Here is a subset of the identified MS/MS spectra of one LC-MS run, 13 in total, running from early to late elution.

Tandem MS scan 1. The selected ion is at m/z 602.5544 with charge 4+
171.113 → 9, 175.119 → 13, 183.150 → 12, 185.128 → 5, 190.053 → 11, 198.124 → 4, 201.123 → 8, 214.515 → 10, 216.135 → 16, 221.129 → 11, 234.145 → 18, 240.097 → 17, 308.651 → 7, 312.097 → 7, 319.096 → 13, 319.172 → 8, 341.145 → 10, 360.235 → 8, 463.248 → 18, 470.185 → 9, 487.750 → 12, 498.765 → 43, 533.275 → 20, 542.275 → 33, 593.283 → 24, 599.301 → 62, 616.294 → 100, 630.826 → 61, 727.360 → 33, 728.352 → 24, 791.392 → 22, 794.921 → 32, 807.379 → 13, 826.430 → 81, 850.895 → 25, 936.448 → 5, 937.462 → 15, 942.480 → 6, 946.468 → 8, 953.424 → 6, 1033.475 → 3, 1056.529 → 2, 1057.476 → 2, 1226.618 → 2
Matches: {"RGREPLSEASNQQQPLPGGEEK": "90%"}
Precursor mass error: -0.1 ppm | Measured neutral mass: 2406.188 Da
Identified fragments:
y6	616.29
y6²⁺	308.65
y8	826.43
b8²⁺	463.25
b9²⁺	498.77
b10²⁺	542.28
b11²⁺	599.30
b13²⁺	727.36
b14²⁺	791.39
y9-NH3	937.46
b10-H2O²⁺	533.28
int(LS)	201.12
int(PGGE)	341.15
int(PGGEE)	470.19

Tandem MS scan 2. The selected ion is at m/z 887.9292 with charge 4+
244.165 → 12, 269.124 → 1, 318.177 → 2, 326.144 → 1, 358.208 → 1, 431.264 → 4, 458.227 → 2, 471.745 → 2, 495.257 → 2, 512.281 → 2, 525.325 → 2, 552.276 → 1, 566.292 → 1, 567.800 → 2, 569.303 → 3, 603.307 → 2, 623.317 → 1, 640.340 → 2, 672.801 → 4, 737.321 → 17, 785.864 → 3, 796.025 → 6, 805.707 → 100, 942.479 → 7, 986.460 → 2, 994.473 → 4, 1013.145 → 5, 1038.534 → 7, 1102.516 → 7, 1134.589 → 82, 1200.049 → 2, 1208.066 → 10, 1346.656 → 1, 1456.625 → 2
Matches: {"MEEEQRQRQEEPPPGPQRPDPPASAAAGPGNPK": "90%"}
Precursor mass error: +0.4 ppm | Measured neutral mass: 3547.688 Da
Identified fragments:
y2	244.17
y3	358.21
y5	512.28
y6	569.30
y7	640.34
y13	1134.59
y13²⁺	567.80
y22²⁺	1038.53
b10²⁺	672.80
b11²⁺	737.32
b20²⁺	1208.07
b20³⁺	805.71
b28³⁺	1013.15
b31³⁺	1102.52
y5-NH3	495.26
y6-NH3	552.28
y7-NH3	623.32
int(PGN)	269.12
int(GPGN)	326.14

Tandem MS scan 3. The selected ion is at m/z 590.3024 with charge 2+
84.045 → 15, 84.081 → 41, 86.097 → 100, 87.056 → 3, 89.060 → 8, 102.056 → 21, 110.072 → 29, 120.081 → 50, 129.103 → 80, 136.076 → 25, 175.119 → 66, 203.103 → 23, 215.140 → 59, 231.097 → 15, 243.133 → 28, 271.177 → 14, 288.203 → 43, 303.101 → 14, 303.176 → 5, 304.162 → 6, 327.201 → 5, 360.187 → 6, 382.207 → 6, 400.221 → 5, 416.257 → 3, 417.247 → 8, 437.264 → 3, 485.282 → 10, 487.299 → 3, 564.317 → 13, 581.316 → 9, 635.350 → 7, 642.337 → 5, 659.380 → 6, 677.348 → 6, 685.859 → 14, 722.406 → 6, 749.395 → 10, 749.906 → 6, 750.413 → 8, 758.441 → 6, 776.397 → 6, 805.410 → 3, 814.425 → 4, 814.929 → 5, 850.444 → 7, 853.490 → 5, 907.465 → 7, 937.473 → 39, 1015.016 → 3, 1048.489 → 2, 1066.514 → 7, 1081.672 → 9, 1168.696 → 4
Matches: {"LESTNAFLER": "99%"}
Precursor mass error: -2.5 ppm | Measured neutral mass: 1178.590 Da
Identified fragments:
y1	175.12
y2	304.16
y3	417.25
y4	564.32
y5	635.35
y6	749.40
y7	850.44
y8	937.47
y9	1066.51
b2	243.13
y3-NH3	400.22
a2	215.14
immonium E-H2O	84.05
immonium L/I	86.10
immonium N	87.06
immonium E	102.06
immonium F	120.08

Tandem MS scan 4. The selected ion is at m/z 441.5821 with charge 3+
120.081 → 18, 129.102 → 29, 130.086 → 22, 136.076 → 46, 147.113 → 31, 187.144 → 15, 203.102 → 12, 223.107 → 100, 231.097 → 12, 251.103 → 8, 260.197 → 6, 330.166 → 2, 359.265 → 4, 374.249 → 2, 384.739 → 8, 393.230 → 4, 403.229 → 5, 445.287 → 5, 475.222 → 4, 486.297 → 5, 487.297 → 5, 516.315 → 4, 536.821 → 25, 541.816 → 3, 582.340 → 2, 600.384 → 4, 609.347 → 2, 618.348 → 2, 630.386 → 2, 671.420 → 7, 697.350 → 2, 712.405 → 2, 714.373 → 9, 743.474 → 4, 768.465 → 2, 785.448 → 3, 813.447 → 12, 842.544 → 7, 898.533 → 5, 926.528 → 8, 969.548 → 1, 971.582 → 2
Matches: {"SYTEVIRDVIK": "99%"}
Precursor mass error: +0.2 ppm | Measured neutral mass: 1321.724 Da
Identified fragments:
y1	147.11
y2	260.20
y3	359.27
y6	743.47
y7	842.54
y8	971.58
y8²⁺	486.30
y9²⁺	536.82
y10²⁺	618.35
b2	251.10
y1-H2O	129.10
y1-NH3	130.09
y10-H2O²⁺	609.35
a2	223.11
int(TE-CO)	203.10
int(TE)	231.10
int(TEV)	330.17
immonium Y	136.08

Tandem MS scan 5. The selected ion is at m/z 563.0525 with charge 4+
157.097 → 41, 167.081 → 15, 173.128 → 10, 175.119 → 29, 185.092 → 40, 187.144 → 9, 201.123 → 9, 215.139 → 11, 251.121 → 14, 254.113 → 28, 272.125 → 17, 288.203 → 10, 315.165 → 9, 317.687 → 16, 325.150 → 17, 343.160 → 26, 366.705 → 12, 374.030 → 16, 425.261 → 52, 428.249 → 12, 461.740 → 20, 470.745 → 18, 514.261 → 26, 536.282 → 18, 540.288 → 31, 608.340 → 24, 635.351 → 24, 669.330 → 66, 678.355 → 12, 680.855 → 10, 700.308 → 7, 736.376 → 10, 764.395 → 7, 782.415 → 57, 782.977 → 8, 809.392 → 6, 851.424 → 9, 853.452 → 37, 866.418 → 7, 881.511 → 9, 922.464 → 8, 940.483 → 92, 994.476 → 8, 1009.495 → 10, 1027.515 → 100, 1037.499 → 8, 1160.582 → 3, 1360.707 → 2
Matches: {"ASQGVPQVAVVVSSGLTEDHIR": "85%"}
Precursor mass error: -0.1 ppm | Measured neutral mass: 2248.181 Da
Identified fragments:
y1	175.12
y2	288.20
y3	425.26
y5	669.33
y8	940.48
y8²⁺	470.75
y9	1027.52
y9²⁺	514.26
y8-H2O	922.46
y8-H2O²⁺	461.74
int(GV)	157.10
int(LT-CO)	187.14
int(LT)	215.14

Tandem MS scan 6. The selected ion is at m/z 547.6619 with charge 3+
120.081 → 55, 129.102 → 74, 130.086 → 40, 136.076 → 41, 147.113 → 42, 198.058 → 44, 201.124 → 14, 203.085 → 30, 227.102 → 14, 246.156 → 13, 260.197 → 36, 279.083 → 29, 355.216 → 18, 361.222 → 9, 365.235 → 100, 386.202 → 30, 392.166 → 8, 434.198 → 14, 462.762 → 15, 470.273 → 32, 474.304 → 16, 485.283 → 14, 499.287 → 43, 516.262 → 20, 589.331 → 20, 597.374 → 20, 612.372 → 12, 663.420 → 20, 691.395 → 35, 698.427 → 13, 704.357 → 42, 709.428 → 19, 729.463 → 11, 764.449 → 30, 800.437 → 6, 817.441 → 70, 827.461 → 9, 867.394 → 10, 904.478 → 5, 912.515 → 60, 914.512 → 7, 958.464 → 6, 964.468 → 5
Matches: {"LSDLRVIDLRAELK": "90%"}
Precursor mass error: +1.1 ppm | Measured neutral mass: 1639.964 Da
Identified fragments:
y1	147.11
y2	260.20
y6	729.46
y6²⁺	365.24
y11²⁺	663.42
y13²⁺	764.45
b2	201.12
b8	912.52
b12²⁺	691.40
y1-H2O	129.10
y1-NH3	130.09
y7-NH3	827.46
int(LRAE)	470.27
Probable co-eluting peptide: M[+15.9949]MLDDIVSR (2+, m/z 548.26): b2 279.08, y3 361.22, b3 392.17, y4 474.30, y5 589.33, y6 704.36, y7 817.44

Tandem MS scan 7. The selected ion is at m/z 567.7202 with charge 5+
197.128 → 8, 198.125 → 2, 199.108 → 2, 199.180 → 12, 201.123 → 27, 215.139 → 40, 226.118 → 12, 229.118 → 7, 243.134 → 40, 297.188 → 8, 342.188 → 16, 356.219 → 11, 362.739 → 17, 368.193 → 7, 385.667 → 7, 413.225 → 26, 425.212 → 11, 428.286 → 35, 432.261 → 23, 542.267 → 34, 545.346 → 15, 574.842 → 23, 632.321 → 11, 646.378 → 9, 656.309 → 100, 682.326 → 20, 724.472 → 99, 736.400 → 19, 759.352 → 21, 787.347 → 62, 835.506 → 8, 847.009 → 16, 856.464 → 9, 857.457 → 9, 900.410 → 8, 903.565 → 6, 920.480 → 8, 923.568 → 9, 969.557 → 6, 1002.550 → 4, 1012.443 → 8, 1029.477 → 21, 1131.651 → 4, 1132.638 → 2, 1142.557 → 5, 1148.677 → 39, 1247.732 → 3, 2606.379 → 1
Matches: {"RNAAENMLEILGFKVPQAQPAKPALK": "90%"}
Precursor mass error: +0.3 ppm | Measured neutral mass: 2833.565 Da
Identified fragments:
y4	428.29
y7	724.47
y7²⁺	362.74
y9	923.57
y11	1148.68
y11²⁺	574.84
y16²⁺	847.01
b3	342.19
b4	413.23
b5	542.27
b6	656.31
b7	787.35
b9	1029.48
b10	1142.56
y8-NH3	835.51
y11-NH3	1131.65
b7-NH3²⁺	385.67
b9-NH3	1012.44
a7	759.35
int(VP)	197.13
int(PQ-CO)	198.13
int(LE-CO)	215.14
int(PQ)	226.12
int(LE)	243.13
int(LEI)	356.22
int(AQPA)	368.19
int(PQAQ)	425.21
int(GFKV)	432.26

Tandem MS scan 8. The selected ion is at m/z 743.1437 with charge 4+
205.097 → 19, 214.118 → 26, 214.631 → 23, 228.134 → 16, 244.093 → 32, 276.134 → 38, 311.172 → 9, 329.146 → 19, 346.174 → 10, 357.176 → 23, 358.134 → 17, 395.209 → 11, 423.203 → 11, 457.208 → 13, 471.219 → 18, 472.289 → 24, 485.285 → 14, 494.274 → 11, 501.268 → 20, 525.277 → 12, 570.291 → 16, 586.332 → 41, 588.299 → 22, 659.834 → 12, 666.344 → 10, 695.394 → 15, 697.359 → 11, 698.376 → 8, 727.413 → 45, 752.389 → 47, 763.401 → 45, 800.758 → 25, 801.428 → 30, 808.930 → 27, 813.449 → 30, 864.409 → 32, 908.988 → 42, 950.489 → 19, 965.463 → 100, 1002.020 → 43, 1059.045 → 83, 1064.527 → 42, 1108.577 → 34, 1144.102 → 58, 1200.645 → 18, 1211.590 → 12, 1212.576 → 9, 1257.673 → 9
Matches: {"VNDQLIAVNGESLLGKANQEAMETLRR": "90%"}
Precursor mass error: +1.9 ppm | Measured neutral mass: 2968.546 Da
Identified fragments:
y11²⁺	659.83
y13²⁺	752.39
y14²⁺	808.93
y16²⁺	908.99
y18²⁺	1002.02
y19²⁺	1059.05
y20²⁺	1108.58
y21²⁺	1144.10
y22²⁺	1200.65
y22³⁺	800.76
b2	214.12
b3	329.15
b4	457.21
b5	570.29
b6-NH3	666.34
b9-NH3	950.49
int(DQL)	357.18
int(NDQ)	358.13
int(NDQL)	471.22

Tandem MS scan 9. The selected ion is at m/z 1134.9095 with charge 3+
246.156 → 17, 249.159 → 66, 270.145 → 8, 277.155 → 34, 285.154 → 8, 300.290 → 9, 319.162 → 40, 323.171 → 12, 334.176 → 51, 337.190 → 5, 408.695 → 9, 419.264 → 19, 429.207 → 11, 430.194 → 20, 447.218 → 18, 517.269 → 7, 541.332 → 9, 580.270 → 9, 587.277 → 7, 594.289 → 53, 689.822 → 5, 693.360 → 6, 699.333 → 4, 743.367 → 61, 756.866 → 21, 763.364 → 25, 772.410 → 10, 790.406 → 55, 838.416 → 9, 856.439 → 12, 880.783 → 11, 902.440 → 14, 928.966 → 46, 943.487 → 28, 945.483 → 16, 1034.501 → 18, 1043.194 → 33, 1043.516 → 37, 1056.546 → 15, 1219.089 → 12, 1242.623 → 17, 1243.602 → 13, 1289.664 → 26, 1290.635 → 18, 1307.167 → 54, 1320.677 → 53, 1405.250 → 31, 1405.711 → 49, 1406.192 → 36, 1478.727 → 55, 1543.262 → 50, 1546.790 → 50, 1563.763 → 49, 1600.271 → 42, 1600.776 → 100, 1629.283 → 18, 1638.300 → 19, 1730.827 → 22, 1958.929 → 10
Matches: {"YLGINSDGLVVGRSDAIGPREQWEPVFQDGK": "90%"}
Precursor mass error: +1.8 ppm | Measured neutral mass: 3401.707 Da
Identified fragments:
y3	319.16
y4	447.22
y5	594.29
y6	693.36
y7	790.41
y16²⁺	928.97
y24²⁺	1320.68
y29²⁺	1563.76
b2	277.16
b3	334.18
b7	763.36
b15	1546.79
b23²⁺	1242.62
b24²⁺	1307.17
b27²⁺	1478.73
b29²⁺	1600.27
y4-H2O	429.21
y4-NH3	430.19
y7-H2O	772.41
y8-NH3	902.44
b16-NH3	1600.78
a2	249.16
int(GIN)	285.15

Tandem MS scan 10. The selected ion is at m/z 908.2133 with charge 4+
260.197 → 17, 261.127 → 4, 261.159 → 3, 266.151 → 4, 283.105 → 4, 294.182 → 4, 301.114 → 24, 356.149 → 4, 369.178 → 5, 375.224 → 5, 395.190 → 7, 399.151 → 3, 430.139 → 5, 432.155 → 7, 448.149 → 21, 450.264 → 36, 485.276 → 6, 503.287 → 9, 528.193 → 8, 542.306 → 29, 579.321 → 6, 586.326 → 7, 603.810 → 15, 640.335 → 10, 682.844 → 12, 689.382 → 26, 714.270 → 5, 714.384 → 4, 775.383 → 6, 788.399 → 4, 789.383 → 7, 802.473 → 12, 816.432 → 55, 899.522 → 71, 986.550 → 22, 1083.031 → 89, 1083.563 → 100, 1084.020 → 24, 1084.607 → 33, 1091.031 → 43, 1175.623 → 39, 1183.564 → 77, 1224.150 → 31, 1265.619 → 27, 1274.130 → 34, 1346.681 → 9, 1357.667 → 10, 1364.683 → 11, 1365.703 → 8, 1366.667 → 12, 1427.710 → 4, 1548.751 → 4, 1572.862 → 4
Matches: {"WGPEEDKVELPPAELAQRDIDASPSPLSVQDLK": "90%"}
Precursor mass error: -0.5 ppm | Measured neutral mass: 3628.824 Da
Identified fragments:
y2	260.20
y3	375.22
y4	503.29
y6	689.38
y7	802.47
y8	899.52
y8²⁺	450.26
y9	986.55
y10²⁺	542.31
y22²⁺	1175.62
y23²⁺	1224.15
y23³⁺	816.43
b6	714.27
b10	1183.56
b14²⁺	789.38
b23²⁺	1274.13
y4-H2O	485.28
b23-NH3²⁺	1265.62
b25-NH3²⁺	1357.67
int(PPA)	266.15
int(SPSP)	369.18
int(PPAE)	395.19
int(PLSVQD)	640.34

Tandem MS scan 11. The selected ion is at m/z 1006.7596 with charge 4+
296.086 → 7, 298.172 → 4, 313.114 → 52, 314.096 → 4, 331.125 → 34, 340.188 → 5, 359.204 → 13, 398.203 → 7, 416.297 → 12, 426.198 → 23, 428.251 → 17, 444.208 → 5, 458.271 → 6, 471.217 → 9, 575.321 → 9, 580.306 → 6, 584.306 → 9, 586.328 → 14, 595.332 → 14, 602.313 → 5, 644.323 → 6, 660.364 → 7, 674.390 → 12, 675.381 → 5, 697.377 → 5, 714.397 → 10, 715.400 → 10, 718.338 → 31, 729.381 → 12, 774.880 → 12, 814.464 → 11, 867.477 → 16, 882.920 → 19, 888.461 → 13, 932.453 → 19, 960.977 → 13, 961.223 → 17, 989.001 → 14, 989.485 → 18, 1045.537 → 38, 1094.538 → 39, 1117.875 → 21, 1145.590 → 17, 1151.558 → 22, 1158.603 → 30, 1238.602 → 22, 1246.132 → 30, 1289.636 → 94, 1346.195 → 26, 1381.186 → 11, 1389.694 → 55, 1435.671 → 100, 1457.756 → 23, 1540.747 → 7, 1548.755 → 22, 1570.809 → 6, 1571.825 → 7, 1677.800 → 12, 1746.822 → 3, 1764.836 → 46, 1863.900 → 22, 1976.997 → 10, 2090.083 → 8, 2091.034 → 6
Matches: {"ALKDFVASIDATYAKQYEEFYIGLEGSFGSKHVSPR": "90%"}
Precursor mass error: +1.0 ppm | Measured neutral mass: 4023.009 Da
Identified fragments:
y3	359.20
y4	458.27
y5	595.33
y5²⁺	298.17
y8	867.48
y11	1158.60
y12²⁺	644.32
y14	1457.76
y14²⁺	729.38
y15	1570.81
y20²⁺	1151.56
y35²⁺	1977.00
y35⁴⁺	989.00
b4	428.25
b5	575.32
b6	674.39
y15 13C	1571.83

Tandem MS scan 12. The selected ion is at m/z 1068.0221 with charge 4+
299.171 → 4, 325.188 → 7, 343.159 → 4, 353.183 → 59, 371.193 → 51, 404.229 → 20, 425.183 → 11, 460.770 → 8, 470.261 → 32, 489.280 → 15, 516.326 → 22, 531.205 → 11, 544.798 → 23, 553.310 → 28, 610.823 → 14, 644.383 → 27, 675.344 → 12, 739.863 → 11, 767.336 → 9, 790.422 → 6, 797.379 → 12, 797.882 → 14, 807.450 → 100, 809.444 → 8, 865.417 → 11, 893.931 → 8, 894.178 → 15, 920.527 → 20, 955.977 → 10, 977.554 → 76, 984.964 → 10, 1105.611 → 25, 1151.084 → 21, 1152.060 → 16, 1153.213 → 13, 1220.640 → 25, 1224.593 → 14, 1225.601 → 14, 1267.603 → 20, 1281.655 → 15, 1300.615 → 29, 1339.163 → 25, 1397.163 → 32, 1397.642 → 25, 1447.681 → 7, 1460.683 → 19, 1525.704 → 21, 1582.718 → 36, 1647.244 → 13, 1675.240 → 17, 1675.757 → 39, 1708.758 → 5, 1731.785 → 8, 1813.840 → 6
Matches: {"[+42.0106]-AGTVVLDDVELREAQRDYLDFLDDEEDQGIYQNKVR": "90%"}
Precursor mass error: +2.0 ppm | Measured neutral mass: 4268.059 Da
Identified fragments:
y4	516.33
y5	644.38
y6	807.45
y6²⁺	404.23
y7	920.53
y7²⁺	460.77
y8	977.55
y8²⁺	489.28
y9	1105.61
y9²⁺	553.31
y10	1220.64
y10²⁺	610.82
y11²⁺	675.34
y12²⁺	739.86
y13²⁺	797.38
y14	1708.76
y16²⁺	984.96
b4	371.19
b5	470.26
b20²⁺	1151.08
b21²⁺	1224.59
b25²⁺	1460.68
b27²⁺	1582.72
y6-NH3	790.42
y9-NH3²⁺	544.80
b4-H2O	353.18
int(QGI)	299.17
y13²⁺ 13C	797.88

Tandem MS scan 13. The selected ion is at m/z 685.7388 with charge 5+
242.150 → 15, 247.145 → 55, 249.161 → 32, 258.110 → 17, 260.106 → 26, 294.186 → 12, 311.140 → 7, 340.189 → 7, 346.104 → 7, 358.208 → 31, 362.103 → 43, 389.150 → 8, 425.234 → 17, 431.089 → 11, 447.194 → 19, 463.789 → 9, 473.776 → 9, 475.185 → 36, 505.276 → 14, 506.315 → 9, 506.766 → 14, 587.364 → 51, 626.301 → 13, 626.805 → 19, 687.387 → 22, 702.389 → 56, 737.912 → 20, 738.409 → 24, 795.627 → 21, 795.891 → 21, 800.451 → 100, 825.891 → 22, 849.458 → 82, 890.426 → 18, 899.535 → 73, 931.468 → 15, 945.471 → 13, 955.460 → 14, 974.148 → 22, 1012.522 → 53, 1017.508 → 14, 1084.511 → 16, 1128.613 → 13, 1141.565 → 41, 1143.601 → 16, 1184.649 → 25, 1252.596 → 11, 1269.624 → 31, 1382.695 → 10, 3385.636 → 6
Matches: {"FVMQEEFSRDGKALEQFLQEYFDGNLKR": "90%"}
Precursor mass error: +0.5 ppm | Measured neutral mass: 3423.658 Da
Identified fragments:
y5	587.36
y5²⁺	294.19
y6	702.39
y7	849.46
y7²⁺	425.23
y8	1012.52
y8²⁺	506.77
y9	1141.57
y10	1269.62
b2	247.15
y10-NH3	1252.60
y10-NH3²⁺	626.81
int(MQE)	389.15

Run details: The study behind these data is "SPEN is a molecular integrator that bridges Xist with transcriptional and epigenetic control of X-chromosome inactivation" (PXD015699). Derived from Mus musculus. The study asks how the Xist-binding protein SPEN mediates gene silencing during X-chromosome loss of activity in mouse embryos and embryonic stem cells. Proteomics after GFP-trap pull-down from nuclear extracts was used to identify protein partners of SPEN's SPOC domain. The sample: material: nuclear extract; extract: GFP-trap immunoprecipitate. The protease here was trypsin. The instrument in this experiment was Q Exactive HF-X; ions were fragmented by HCD.